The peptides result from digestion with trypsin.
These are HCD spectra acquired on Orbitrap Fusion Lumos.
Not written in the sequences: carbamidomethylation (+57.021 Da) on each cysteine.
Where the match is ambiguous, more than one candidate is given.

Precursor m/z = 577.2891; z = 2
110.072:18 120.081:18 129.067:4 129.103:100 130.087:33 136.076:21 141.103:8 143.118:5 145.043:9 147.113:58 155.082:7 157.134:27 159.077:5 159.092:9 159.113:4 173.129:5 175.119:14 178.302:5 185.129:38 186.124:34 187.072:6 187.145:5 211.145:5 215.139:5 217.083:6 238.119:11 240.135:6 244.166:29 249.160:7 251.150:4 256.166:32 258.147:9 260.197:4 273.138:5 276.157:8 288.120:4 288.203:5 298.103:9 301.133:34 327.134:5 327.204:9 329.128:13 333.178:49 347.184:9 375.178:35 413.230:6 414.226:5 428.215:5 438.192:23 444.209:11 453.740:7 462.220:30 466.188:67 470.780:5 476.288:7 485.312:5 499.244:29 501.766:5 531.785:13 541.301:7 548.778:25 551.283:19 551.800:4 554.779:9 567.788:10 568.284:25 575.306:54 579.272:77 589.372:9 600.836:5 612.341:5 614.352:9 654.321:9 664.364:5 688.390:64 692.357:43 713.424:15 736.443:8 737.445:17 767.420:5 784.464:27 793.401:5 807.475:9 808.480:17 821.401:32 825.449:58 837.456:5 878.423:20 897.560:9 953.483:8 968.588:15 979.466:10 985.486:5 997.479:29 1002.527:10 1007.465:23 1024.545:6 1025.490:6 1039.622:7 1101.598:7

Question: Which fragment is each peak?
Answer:
- y1 +K, 147.113
- y2 +E, 276.157
- y3 +G, 333.178
- y4 +E, 462.220
- y9, 1025.490
- b4, 476.288
- b6 +ES, 692.357
- b7 +E, 821.401
- b8 +G, 878.423
- b9 +E, 1007.465
- y1-18, 129.103
- y1-17, 130.087
- y2-18, 258.147
- y4-18, 444.209
- a6, 664.364
- parent-18^2, 568.284
- imm. F, 120.081

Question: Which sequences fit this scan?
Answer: KLSFESEGEK
How sure: confident

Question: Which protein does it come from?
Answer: Voltage-gated inwardly rectifying potassium channel KCNH7 (KCNH7, Q9NS40), residues 894 to 903.

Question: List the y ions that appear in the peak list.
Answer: y1, y2, y3, y4 and y9.